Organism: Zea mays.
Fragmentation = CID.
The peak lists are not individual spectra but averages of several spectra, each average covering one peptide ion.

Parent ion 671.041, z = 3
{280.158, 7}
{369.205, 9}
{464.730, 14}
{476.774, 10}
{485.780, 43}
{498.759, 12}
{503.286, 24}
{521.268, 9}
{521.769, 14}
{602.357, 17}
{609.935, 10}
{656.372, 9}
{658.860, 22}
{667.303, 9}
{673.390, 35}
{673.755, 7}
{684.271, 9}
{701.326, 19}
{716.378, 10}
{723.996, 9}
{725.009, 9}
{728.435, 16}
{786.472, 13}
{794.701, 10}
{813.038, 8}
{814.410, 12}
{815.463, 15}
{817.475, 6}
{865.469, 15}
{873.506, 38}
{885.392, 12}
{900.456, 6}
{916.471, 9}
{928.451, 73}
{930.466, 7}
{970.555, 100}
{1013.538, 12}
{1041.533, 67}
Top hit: GQRPFDLNIPSIAVSQLR
Estimated probability: 0.99
PTMs: none | Matched intensity: 69%
Assignments:
mz,ion
503.286,y4
602.357,y5
673.390,y6
786.472,y7
873.506,y8
970.555,y9
485.780,y9++
701.326,b6
814.410,b7
928.451,b8
464.730,b8++
1041.533,b9
521.268,b9++
476.774,y9-H2O++
900.456,a8
1013.538,a9
369.205,PSIA internal